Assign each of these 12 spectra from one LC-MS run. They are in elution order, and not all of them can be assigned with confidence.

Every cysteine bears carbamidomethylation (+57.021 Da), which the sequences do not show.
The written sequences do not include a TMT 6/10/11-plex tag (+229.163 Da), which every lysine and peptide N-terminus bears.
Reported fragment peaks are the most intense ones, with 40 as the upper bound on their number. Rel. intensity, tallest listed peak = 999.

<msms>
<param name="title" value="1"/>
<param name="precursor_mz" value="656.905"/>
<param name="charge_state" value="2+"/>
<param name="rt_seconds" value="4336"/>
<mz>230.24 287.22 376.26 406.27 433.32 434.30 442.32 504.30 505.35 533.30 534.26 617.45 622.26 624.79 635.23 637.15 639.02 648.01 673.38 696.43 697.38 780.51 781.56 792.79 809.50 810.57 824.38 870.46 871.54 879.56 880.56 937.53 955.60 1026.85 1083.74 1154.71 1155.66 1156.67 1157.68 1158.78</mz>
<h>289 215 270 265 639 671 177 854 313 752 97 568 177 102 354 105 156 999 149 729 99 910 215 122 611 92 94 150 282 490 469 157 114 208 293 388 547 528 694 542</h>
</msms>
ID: GFVYIAGK
ID confidence: 0.99
Modified residues: only the fixed ones
Matched intensity: 58%
Backbone bonds with an ion: 7 of 7
From protein: Serotransferrin (TF, P02787)
Protein positions: 413-420
Species: Homo sapiens
Peptide ends: one end was not made by the enzyme
Stretches of unproven order: none
Annotation: [(376.26, "y1"), (433.32, "y2"), (504.30, "y3"), (617.45, "y4"), (780.51, "y5"), (879.56, "y6"), (287.22, "b1"), (434.30, "b2"), (533.30, "b3"), (696.43, "b4"), (809.50, "b5"), (937.53, "b7"), (406.27, "a2"), (648.01, "precursor-H2O++"), (534.26, "b3 isotope"), (697.38, "b4 isotope"), (781.56, "y5 isotope"), (810.57, "b5 isotope")]

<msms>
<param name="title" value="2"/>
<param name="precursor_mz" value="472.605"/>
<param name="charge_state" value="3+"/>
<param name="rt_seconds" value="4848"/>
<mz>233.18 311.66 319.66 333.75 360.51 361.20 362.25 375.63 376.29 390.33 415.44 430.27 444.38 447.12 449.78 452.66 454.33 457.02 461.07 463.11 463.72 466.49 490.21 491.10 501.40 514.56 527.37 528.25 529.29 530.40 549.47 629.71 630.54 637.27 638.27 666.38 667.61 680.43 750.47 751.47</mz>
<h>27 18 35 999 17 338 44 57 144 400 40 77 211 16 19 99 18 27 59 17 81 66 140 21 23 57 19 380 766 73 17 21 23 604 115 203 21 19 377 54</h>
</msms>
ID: SIVHLFEWR
ID confidence: 0.99
Modified residues: only the fixed ones
Matched intensity: 86%
Backbone bonds with an ion: 6 of 8
Peptide ends: one end was not made by the enzyme
Stretches of unproven order: S1-I2, W8-R9
Annotation: [(361.20, "y2"), (490.21, "y3"), (637.27, "y4"), (750.47, "y5"), (375.63, "y5++"), (444.38, "y6++"), (430.27, "b2"), (529.29, "b3"), (666.38, "b4"), (333.75, "b4++"), (390.33, "b5++"), (463.72, "b6++"), (528.25, "b7++"), (501.40, "a3"), (362.25, "y2 isotope"), (491.10, "y3 isotope"), (530.40, "b3 isotope"), (638.27, "y4 isotope"), (751.47, "y5 isotope")]

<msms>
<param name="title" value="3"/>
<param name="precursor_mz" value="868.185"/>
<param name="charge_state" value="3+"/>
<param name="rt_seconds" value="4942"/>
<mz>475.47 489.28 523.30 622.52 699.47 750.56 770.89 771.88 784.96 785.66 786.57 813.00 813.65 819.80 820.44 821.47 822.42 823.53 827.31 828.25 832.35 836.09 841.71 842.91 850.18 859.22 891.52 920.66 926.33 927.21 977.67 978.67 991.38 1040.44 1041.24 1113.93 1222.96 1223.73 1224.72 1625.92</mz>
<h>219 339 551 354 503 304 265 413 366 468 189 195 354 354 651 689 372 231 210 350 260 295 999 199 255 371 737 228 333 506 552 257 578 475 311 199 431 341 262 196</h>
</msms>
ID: IYNKPPPEGNIVAQVFK picked at isotope +1
ID confidence: 0.70
Other possibilities: IYNKPPPEGN[+0.9840]IVAQVFK - 0.30
From protein: Solute carrier family 15 member 2 (SLC15A2, Q16348)
Protein positions: 241-257
Species: Homo sapiens
Annotation under the best match: [(523.30, "y2"), (622.52, "y3"), (750.56, "y4"), (821.47, "y5"), (920.66, "y6"), (813.00, "y13++"), (977.67, "b4"), (489.28, "b4++"), (699.47, "b8++"), (784.96, "b10++"), (841.71, "b11++"), (1040.44, "b15++"), (1113.93, "b16++"), (822.42, "y5 isotope"), (978.67, "b4 isotope")]

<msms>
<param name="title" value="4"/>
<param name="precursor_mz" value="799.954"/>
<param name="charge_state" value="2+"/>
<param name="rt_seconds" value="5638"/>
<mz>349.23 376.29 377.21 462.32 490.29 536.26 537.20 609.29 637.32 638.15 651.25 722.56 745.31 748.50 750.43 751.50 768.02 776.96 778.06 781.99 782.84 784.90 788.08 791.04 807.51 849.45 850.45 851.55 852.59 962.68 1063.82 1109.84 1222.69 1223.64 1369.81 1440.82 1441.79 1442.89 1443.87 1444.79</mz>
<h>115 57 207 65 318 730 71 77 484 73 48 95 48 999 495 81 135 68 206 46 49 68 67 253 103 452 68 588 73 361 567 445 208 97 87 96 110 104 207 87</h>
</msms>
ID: FLFLTPDCK
ID confidence: 0.99
Modified residues: only the fixed ones
Matched intensity: 81%
Backbone bonds with an ion: 8 of 8
From protein: Kininogen-1 (KNG1, P01042)
Protein positions: 211-219
Species: Homo sapiens
Peptide ends: one end was not made by the enzyme
Stretches of unproven order: none
Annotation: [(376.29, "y1"), (536.26, "y2"), (651.25, "y3"), (748.50, "y4"), (849.45, "y5"), (962.68, "y6"), (1109.84, "y7"), (1222.69, "y8"), (377.21, "b1"), (490.29, "b2"), (637.32, "b3"), (750.43, "b4"), (851.55, "b5"), (1063.82, "b7"), (349.23, "a1"), (462.32, "a2"), (609.29, "a3"), (722.56, "a4"), (791.04, "precursor-H2O++"), (537.20, "y2 isotope"), (638.15, "b3 isotope"), (751.50, "b4 isotope"), (850.45, "y5 isotope"), (852.59, "b5 isotope")]

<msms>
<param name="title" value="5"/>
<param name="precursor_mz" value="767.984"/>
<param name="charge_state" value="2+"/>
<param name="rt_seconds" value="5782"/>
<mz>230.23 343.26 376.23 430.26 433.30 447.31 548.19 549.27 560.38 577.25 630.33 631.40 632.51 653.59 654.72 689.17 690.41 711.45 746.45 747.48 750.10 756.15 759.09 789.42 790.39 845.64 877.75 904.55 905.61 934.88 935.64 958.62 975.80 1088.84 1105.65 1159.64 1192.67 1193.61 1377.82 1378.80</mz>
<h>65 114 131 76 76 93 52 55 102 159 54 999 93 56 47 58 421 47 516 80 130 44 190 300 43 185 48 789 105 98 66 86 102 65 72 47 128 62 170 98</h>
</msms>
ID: LSFLVN[+0.9840]ALAK
ID confidence: 0.99
Modified residues: deamidation on N6
Matched intensity: 78%
Backbone bonds with an ion: 9 of 9
From protein: BPI fold-containing family B member 1 (BPIFB1, Q8TDL5)
Protein positions: 173-182
Species: Homo sapiens
Stretches of unproven order: none
Annotation: [(376.23, "y1"), (447.31, "y2"), (560.38, "y3"), (631.40, "y4"), (746.45, "y5"), (845.64, "y6"), (958.62, "y7"), (1105.65, "y8"), (1192.67, "y9"), (343.26, "b1"), (577.25, "b3"), (690.41, "b4"), (789.42, "b5"), (904.55, "b6"), (1159.64, "b9"), (549.27, "a3"), (759.09, "precursor-H2O++"), (632.51, "y4 isotope"), (747.48, "y5 isotope"), (790.39, "b5 isotope"), (905.61, "b6 isotope"), (1193.61, "y9 isotope")]

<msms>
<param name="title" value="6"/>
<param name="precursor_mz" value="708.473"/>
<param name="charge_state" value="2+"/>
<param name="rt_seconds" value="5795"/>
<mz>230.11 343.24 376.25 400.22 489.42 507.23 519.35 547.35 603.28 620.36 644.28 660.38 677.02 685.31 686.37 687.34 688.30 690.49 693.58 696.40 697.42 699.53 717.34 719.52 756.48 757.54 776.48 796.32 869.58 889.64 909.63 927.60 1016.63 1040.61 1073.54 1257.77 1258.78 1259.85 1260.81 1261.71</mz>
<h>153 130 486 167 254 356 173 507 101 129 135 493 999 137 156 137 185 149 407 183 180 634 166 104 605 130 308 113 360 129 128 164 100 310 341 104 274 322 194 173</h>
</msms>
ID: LGFLGPIIK
ID confidence: 0.99
Modified residues: only the fixed ones
Matched intensity: 44%
Backbone bonds with an ion: 7 of 8
From protein: Ceruloplasmin (CP, P00450)
Protein positions: 90-98
Species: Homo sapiens
Peptide ends: one end was not made by the enzyme
Stretches of unproven order: P6-I7
Annotation: [(376.25, "y1"), (489.42, "y2"), (756.48, "y5"), (869.58, "y6"), (1016.63, "y7"), (1073.54, "y8"), (343.24, "b1"), (400.22, "b2"), (547.35, "b3"), (660.38, "b4"), (717.34, "b5"), (927.60, "b7"), (1040.61, "b8"), (909.63, "b7-H2O"), (519.35, "a3"), (757.54, "y5 isotope")]

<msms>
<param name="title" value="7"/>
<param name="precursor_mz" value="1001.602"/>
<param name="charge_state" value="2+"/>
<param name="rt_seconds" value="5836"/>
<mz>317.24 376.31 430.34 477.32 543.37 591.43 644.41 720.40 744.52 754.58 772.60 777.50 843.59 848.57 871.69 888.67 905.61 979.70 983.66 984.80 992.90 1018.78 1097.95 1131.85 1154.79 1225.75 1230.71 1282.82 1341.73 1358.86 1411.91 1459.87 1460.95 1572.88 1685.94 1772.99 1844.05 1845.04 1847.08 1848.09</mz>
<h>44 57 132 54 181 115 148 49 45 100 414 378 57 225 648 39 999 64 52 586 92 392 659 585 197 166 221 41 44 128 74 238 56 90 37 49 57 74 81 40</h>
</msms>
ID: SLLTQVLLGAGENTK
ID confidence: 0.99
Modified residues: only the fixed ones
Matched intensity: 94%
Backbone bonds with an ion: 14 of 14
From protein: Plasma protease C1 inhibitor (SERPING1, P05155)
Protein positions: 176-190
Species: Homo sapiens
Peptide ends: one end was not made by the enzyme
Stretches of unproven order: none
Annotation: [(376.31, "y1"), (477.32, "y2"), (591.43, "y3"), (720.40, "y4"), (777.50, "y5"), (848.57, "y6"), (905.61, "y7"), (1018.78, "y8"), (1131.85, "y9"), (1230.71, "y10"), (1358.86, "y11"), (1459.87, "y12"), (1572.88, "y13"), (1685.94, "y14"), (317.24, "b1"), (430.34, "b2"), (543.37, "b3"), (644.41, "b4"), (772.60, "b5"), (871.69, "b6"), (984.80, "b7"), (1097.95, "b8"), (1154.79, "b9"), (1225.75, "b10"), (1282.82, "b11"), (1411.91, "b12"), (888.67, "y7-NH3"), (1341.73, "y11-NH3"), (754.58, "b5-H2O"), (744.52, "a5"), (992.90, "precursor-H2O++"), (1460.95, "y12 isotope")]

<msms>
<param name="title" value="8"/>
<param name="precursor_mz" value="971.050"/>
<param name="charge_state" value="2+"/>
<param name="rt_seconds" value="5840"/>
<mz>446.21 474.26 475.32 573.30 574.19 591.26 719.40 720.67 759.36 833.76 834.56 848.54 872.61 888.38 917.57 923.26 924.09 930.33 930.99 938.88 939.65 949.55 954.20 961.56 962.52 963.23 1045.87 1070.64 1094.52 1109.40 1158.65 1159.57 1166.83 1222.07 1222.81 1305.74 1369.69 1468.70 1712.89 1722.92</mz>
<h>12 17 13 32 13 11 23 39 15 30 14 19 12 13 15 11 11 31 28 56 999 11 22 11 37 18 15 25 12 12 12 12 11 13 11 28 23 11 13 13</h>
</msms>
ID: PFVFLM[+15.9949]IEQNTK
ID confidence: 0.90
Modified residues: oxidation on M6
Matched intensity: 6%
Backbone bonds with an ion: 3 of 11
From protein: Alpha-1-antitrypsin (SERPINA1, P01009)
Protein positions: 393-404
Species: Homo sapiens
Stretches of unproven order: P1-F4, M6-E8, Q9-K12
Annotation: [(719.40, "y4"), (720.67, "b4"), (833.76, "b5"), (834.56, "b5 isotope")]

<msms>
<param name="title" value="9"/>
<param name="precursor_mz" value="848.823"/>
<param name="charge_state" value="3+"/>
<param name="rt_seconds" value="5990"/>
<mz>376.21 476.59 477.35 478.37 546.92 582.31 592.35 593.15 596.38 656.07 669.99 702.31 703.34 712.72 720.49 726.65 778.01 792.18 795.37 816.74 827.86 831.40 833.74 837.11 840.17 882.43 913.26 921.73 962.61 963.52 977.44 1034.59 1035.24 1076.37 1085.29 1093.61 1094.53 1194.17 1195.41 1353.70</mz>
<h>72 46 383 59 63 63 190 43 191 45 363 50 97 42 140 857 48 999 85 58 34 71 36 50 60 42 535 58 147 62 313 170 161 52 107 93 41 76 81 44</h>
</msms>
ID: FNKPFVFLMIEQN[+0.9840]TK
ID confidence: 0.98
Modified residues: deamidation on N13
Matched intensity: 81%
Backbone bonds with an ion: 9 of 14
From protein: Alpha-1-antitrypsin (SERPINA1, P01009)
Protein positions: 390-404
Species: Homo sapiens
Stretches of unproven order: F1-F5, I10-E11
Annotation: [(376.21, "y1"), (477.35, "y2"), (592.35, "y3"), (720.49, "y4"), (962.61, "y6"), (1093.61, "y7"), (1353.70, "y9"), (546.92, "b5++"), (596.38, "b6++"), (669.99, "b7++"), (726.65, "b8++"), (792.18, "b9++"), (913.26, "b11++"), (977.44, "b12++"), (1034.59, "b13++"), (1085.29, "b14++"), (703.34, "y4-NH3"), (478.37, "y2 isotope"), (593.15, "y3 isotope"), (963.52, "y6 isotope"), (1094.53, "y7 isotope")]

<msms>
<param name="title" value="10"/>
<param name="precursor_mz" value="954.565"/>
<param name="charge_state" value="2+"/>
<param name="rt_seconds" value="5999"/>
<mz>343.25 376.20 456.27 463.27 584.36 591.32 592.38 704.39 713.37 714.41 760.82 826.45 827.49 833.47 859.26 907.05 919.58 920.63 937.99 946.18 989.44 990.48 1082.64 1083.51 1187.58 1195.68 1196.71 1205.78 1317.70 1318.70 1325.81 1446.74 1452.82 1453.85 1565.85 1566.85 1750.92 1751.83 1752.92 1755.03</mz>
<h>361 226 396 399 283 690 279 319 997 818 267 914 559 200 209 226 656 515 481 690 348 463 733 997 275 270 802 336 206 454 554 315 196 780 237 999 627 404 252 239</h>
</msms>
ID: IIQEIYSQIQSK
ID confidence: 0.99
Modified residues: only the fixed ones
Matched intensity: 44%
Backbone bonds with an ion: 10 of 11
From protein: Transketolase (TKT, P29401)
Protein positions: 270-281
Species: Homo sapiens
Peptide ends: one end was not made by the enzyme
Stretches of unproven order: S7-Q8
Annotation: [(376.20, "y1"), (463.27, "y2"), (591.32, "y3"), (704.39, "y4"), (919.58, "y6"), (1082.64, "y7"), (1195.68, "y8"), (1452.82, "y10"), (1565.85, "y11"), (343.25, "b1"), (456.27, "b2"), (584.36, "b3"), (713.37, "b4"), (826.45, "b5"), (989.44, "b6"), (1317.70, "b9"), (1187.58, "b8-NH3"), (592.38, "y3 isotope"), (827.49, "b5 isotope")]

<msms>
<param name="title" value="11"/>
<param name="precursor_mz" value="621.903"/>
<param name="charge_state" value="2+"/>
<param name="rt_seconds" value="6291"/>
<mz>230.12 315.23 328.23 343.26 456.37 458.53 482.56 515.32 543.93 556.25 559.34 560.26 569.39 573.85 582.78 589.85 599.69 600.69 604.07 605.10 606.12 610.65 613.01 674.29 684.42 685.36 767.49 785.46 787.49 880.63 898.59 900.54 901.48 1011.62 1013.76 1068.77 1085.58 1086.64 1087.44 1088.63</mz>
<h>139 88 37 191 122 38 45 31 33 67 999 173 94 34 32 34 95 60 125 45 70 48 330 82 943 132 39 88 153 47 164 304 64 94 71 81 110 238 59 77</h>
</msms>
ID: ILLDTLLGR
ID confidence: 0.99
Modified residues: only the fixed ones
Matched intensity: 77%
Backbone bonds with an ion: 8 of 8
From protein: Pulmonary surfactant-associated protein B (SFTPB, P07988)
Protein positions: 256-264
Species: Homo sapiens
Peptide ends: one end was not made by the enzyme
Stretches of unproven order: none
Annotation: [(230.12, "y4++"), (559.34, "y5"), (674.29, "y6"), (787.49, "y7"), (900.54, "y8"), (343.26, "b1"), (456.37, "b2"), (569.39, "b3"), (684.42, "b4"), (785.46, "b5"), (898.59, "b6"), (1011.62, "b7"), (1068.77, "b8"), (328.23, "y3-NH3"), (767.49, "b5-H2O"), (880.63, "b6-H2O"), (315.23, "a1"), (613.01, "precursor-H2O++"), (560.26, "y5 isotope"), (685.36, "b4 isotope"), (901.48, "y8 isotope")]

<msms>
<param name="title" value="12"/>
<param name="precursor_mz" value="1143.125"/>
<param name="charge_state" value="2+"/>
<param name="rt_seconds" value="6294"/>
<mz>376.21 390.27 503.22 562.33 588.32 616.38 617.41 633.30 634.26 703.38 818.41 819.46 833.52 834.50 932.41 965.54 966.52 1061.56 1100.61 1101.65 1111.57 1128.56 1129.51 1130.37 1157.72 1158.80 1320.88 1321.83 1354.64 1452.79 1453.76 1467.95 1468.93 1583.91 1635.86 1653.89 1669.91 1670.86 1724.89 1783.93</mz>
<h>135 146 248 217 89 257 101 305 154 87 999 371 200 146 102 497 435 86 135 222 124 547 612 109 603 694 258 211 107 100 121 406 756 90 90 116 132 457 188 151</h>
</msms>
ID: CLISDFYPGAVTVAWK
ID confidence: 0.99
Modified residues: only the fixed ones
Matched intensity: 60%
Backbone bonds with an ion: 12 of 15
Peptide ends: one end was not made by the enzyme
Stretches of unproven order: P8-A10, T12-V13
Annotation: [(376.21, "y1"), (562.33, "y2"), (633.30, "y3"), (833.52, "y5"), (932.41, "y6"), (1157.72, "y9"), (1320.88, "y10"), (1467.95, "y11"), (1669.91, "y13"), (390.27, "b1"), (503.22, "b2"), (616.38, "b3"), (703.38, "b4"), (818.41, "b5"), (965.54, "b6"), (1128.56, "b7"), (1452.79, "b11"), (1111.57, "b7-NH3"), (1635.86, "b13-NH3"), (588.32, "a3"), (1100.61, "a7"), (617.41, "b3 isotope"), (634.26, "y3 isotope"), (819.46, "b5 isotope"), (1321.83, "y10 isotope")]

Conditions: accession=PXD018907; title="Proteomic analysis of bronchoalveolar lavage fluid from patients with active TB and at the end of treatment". organism=Homo sapiens. Sample conditions: material: bronchoalveolar lavage fluid supernatant; mixed groups: active TB pretreatment and end of treatment in one TMT set; extract: albumin and IgG depleted, C18 StageTip fractionated peptides; fraction: fraction 9. Peptides were produced with trypsin as the protease. These are CID spectra acquired on Orbitrap Fusion Lumos. Fragment m/z values are accurate only to about 0.5.